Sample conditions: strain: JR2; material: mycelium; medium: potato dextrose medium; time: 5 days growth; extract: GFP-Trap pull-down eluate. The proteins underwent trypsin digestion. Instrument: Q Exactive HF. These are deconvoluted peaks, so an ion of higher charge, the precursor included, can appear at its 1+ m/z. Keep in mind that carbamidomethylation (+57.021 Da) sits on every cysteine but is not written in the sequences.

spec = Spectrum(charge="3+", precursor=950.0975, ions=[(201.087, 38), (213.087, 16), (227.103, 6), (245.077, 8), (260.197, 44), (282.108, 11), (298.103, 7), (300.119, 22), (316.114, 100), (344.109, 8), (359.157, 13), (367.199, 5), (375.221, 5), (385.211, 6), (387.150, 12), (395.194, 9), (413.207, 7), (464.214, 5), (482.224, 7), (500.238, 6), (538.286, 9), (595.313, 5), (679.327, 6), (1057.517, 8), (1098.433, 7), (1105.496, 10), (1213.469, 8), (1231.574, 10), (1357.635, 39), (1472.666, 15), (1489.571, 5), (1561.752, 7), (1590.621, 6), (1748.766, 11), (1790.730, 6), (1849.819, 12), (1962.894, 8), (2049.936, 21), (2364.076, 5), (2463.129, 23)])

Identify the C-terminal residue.
K, that is, lysine.

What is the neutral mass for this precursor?
2847.271 Da [(m/z − 1.00728) × 3].

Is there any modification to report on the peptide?
Yes, the peptide carries deamidation on N14.

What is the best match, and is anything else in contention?
AEDAPDSLSLTFEN[Deamidated]GQDRFSEYDLK, very high

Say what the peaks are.
260.20 [y2] | 375.22 [y3] | 538.29 [y4] | 1057.52 [y8] | 1357.64 [y11] | 679.33 [y11(2+)] | 1472.67 [y12] | 1748.77 [y14] | 1849.82 [y15] | 1962.89 [y16] | 2049.94 [y17] | 1231.57 [y21(2+)] | 201.09 [b2] | 316.11 [b3] | 387.15 [b4] | 298.10 [b3-H2O] | 359.16 [a4] | 213.09 [internal PD] | 245.08 [internal ED] | 282.11 [internal PDS-H2O] | 300.12 [internal PDS] | 500.24 [internal PDSLS]

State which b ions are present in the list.
b2, b3 and b4.

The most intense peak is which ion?
m/z 316.114 represents b3, namely the first 3 residues (AED), charge 1+.

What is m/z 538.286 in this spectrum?
The annotation at m/z 538.286 is y4, which stands for the last 4 residues (YDLK), charge 1+.